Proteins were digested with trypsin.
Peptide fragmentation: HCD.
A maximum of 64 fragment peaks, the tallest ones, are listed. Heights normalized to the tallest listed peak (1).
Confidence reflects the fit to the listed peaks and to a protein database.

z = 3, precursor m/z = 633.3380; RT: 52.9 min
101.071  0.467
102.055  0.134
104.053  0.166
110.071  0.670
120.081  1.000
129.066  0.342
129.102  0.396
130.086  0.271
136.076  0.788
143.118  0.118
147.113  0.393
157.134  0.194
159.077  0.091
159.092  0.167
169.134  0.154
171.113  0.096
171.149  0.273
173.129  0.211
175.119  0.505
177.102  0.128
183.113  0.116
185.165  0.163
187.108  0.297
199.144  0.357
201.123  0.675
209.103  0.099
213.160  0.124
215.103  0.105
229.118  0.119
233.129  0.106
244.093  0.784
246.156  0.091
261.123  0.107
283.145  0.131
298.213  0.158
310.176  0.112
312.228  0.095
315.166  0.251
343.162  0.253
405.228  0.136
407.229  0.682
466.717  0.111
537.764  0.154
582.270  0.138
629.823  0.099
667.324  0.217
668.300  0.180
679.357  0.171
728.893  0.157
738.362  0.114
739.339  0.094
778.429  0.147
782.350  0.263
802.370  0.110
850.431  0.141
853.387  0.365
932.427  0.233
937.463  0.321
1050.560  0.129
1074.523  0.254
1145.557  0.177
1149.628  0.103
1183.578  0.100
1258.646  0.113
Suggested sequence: GADVVVVLAHSGLSADPYK 99%
Mods: none
Elemental formula: C85H136N22O27
Calculated monoisotopic mass: 1896.9945 Da
Backbone bonds with an ion: 13 of 18
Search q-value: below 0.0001
Neutral mass: 1896.992 Da
Residues the ladder does not order: G1-A2, G12-D16
Assignments: 101.071 is a2 | 110.071 is Imm-H | 129.066 is b2 | 129.102 is y1-H2O | 130.086 is y1-NH3 | 136.076 is Imm-Y | 143.118 is int(GL-CO) | 147.113 is y1 | 159.077 is int(SA) | 171.113 is int(GL) | 171.149 is int(VV-CO) | 173.129 is int(LS-CO) | 183.113 is int(LS-H2O) | 185.165 is int(VL-CO) | 187.108 is int(DV-CO) | 199.144 is int(VV) | 201.123 is int(LS) | 209.103 is int(AH) | 213.160 is int(VL) | 215.103 is int(DV) | 233.129 is int(PY-CO) | 244.093 is b3 | 261.123 is int(PY) | 298.213 is int(VVV) | 310.176 is y2 | 312.228 is int(VVL) | 315.166 is a4 | 343.162 is b4 | 407.229 is y3 | 537.764 is y10++ | 629.823 is y12++ | 679.357 is y13++ | 728.893 is y14++ | 778.429 is y15++ | 850.431 is y8 | 937.463 is y9 | 1074.523 is y10 | 1145.557 is y11 | 1258.646 is y12